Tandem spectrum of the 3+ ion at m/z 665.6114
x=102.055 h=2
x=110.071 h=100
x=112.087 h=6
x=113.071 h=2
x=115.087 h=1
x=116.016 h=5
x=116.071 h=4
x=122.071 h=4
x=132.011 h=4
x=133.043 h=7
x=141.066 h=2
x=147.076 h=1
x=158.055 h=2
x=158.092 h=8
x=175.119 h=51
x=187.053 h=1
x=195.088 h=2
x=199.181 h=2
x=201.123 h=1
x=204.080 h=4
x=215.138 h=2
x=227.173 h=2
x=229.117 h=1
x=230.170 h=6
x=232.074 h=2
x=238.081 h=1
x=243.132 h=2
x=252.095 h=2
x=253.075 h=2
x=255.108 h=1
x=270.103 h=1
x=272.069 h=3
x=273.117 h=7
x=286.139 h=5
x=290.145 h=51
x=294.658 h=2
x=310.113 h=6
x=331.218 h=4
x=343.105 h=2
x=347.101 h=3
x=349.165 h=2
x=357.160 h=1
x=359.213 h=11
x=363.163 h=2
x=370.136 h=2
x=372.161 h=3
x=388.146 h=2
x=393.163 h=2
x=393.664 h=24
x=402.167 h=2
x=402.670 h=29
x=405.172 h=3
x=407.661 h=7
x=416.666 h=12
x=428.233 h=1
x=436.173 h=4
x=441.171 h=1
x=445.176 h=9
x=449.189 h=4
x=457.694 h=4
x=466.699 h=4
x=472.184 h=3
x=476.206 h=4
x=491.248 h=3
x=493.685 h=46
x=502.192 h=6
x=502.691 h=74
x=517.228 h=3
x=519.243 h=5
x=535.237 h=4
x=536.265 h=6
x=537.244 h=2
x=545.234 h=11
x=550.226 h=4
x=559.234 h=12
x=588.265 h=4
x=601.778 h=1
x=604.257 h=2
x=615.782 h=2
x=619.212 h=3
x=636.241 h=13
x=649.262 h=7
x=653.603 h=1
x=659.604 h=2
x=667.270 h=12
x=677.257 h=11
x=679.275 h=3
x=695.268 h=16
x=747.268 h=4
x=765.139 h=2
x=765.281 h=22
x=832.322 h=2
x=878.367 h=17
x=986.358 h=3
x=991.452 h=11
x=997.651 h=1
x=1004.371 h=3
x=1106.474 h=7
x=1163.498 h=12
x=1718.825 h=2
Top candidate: (+229.16)-EC(+57.02)C(+57.02)H(+15.99)GDLLEC(+57.02)ADDR (80%)
Neutral mass: 1993.812 Da
Assigned peaks: 102.055 = Imm-E | 110.071 = Imm-H | 112.087 = Imm-R-NH3 | 133.043 = Imm-C(cam) | 158.092 = y1-NH3 | 175.119 = y1 | 199.181 = internal LL-CO | 201.123 = internal DL-CO | 204.080 = internal C(+57.02)A-CO | 215.138 = internal LE-CO | 227.173 = internal LL | 229.117 = internal DL | 230.170 = whole tag | 232.074 = internal C(+57.02)A | 243.132 = internal LE | 273.117 = y2-NH3 | 286.139 = internal GDL | 290.145 = y2 | 310.113 = y5-NH3++ | 331.218 = a1 | 347.101 = internal C(+57.02)AD | 359.213 = b1 | 388.146 = y3-NH3 | 405.172 = y3 | 407.661 = b4-H2O++ | 416.666 = b4++ | 436.173 = b5-H2O++ | 445.176 = b5++ | 476.206 = y4 | 491.248 = a2 | 493.685 = b6-H2O++ | 502.691 = b6++ | 519.243 = b2 | 545.234 = y9-NH3++ | 550.226 = b7-H2O++ | 559.234 = b7++ | 615.782 = b8++ | 619.212 = y5-NH3 | 636.241 = y5 | 659.604 = prec-H2O+++ | 679.275 = b3 | 747.268 = y6-H2O | 765.281 = y6 | 832.322 = b4 | 878.367 = y7 | 986.358 = b6-H2O | 991.452 = y8 | 1004.371 = b6 | 1106.474 = y9 | 1163.498 = y10

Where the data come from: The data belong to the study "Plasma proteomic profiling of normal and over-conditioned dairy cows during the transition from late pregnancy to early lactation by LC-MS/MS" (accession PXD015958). In terms of species, the sample is from Bos taurus. The study asks how the plasma proteome of dairy cows changes during the transition from late pregnancy to early lactation, and whether it differs between over-conditioned (high body condition score) and normal cows. Plasma from 5 cows per group at days -49, +7 and +21 relative to calving was measured by TMT 10plex quantitative proteomics, with a pooled internal standard in each plex. Conditions of this sample: strain: Holstein; material: blood plasma. The peptides result from digestion with trypsin. What were the spectra measured on? Q Exactive Plus.